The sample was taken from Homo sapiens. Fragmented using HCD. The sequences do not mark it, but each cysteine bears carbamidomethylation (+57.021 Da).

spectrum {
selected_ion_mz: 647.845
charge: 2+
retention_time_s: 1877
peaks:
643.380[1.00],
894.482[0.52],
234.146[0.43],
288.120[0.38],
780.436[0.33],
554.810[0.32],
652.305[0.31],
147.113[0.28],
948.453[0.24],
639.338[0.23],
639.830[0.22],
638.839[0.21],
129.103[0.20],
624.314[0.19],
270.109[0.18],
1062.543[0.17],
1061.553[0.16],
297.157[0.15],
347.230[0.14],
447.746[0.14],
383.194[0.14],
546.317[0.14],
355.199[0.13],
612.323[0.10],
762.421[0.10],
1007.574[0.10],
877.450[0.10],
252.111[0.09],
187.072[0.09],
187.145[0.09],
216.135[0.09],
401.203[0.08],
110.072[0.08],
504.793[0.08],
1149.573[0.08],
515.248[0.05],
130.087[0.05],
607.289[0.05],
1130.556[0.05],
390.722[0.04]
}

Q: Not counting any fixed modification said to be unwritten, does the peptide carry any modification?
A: No, none to report.

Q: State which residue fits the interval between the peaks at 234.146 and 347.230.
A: Here the gap is 113.084, a match for leucine or isoleucine (L/I) with its residue mass of 113.084.

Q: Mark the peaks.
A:
y1 +K 147.11
y2 +S 234.15
y3 +L 347.23
y6 +PAQ 643.38
y7 +H 780.44
y7 2+ 390.72
y8 +N 894.48
y8 2+ 447.75
y9 +I 1007.57
y10 2+ +T 554.81
y11 2+ +D 612.32
b2 +AD 187.07
b3 +T 288.12
b4 +I 401.20
b5 +N 515.25
b6 +H 652.31
b9 +PAQ 948.45
y1-H2O 129.10
y1-NH3 130.09
y2-H2O 216.14
y7-H2O 762.42
y8-NH3 877.45
b3-H2O 270.11
b4-H2O 383.19
b11-H2O 1130.56
a6 624.31
precursor-H2O 2+ 638.84
int. NH 252.11
int. PAQ 297.16
Imm-H 110.07
precursor-H2O 2+ isotope 639.34

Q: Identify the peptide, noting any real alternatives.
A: ADTINHPAQLSK (confidence 99%)